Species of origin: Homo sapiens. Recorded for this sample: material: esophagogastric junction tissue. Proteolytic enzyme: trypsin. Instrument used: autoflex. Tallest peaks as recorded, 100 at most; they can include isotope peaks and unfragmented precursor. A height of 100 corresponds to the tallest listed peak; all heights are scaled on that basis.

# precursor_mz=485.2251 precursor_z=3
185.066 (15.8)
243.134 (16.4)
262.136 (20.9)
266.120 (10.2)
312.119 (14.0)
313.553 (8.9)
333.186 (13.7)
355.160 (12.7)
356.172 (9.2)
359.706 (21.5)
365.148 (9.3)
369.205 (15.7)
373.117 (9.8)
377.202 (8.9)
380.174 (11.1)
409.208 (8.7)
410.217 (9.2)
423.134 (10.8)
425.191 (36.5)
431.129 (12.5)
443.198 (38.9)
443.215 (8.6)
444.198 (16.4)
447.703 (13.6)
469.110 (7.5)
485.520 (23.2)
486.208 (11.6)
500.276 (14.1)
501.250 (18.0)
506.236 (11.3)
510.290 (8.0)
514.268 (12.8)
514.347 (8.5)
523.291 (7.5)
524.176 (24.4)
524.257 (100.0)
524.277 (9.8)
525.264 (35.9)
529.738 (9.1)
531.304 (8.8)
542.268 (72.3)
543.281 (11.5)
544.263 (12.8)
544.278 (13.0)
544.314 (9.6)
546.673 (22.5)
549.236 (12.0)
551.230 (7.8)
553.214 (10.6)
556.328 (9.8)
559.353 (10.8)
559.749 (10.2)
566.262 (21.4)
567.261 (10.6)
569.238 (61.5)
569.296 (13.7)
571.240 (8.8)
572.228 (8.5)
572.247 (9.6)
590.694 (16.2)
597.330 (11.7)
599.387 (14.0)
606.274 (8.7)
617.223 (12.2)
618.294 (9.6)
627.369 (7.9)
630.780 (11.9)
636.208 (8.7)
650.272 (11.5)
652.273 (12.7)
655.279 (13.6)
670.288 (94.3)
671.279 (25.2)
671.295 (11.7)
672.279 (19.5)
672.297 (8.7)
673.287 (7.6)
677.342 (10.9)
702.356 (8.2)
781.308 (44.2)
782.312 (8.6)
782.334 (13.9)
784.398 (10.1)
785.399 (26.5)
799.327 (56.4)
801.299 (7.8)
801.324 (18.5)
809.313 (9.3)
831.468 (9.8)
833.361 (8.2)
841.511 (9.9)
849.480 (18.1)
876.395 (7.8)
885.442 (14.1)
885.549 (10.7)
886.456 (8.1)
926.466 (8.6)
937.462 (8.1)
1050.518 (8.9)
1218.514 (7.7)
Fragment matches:
524.26,b5-H2O
670.29,y5
542.27,b5
569.24,y4
799.33,y6
781.31,y6-H2O
443.20,b4
425.19,b4-H2O
525.26,b5-H2O+i
524.18,TC(+57.02)FD internal
262.14,y2
444.20,b4+i
885.44,b8
447.70,y7-H2O^2
652.27,y5-H2O
671.30,y5+i
506.24,y8^2
423.13,C(+57.02)FD internal
784.40,b7
356.17,b3
409.21,y3
672.30,y5+2i
782.31,y6-H2O+i
551.23,y4-H2O
Proposed peptide: AHFSVLETC(+57.02)FDK
Assignment confidence: 99%
Alternative assignments: nothing close
Bond coverage: 8 of 11; Organism: Homo sapiens; Neutral mass: 1452.653 Da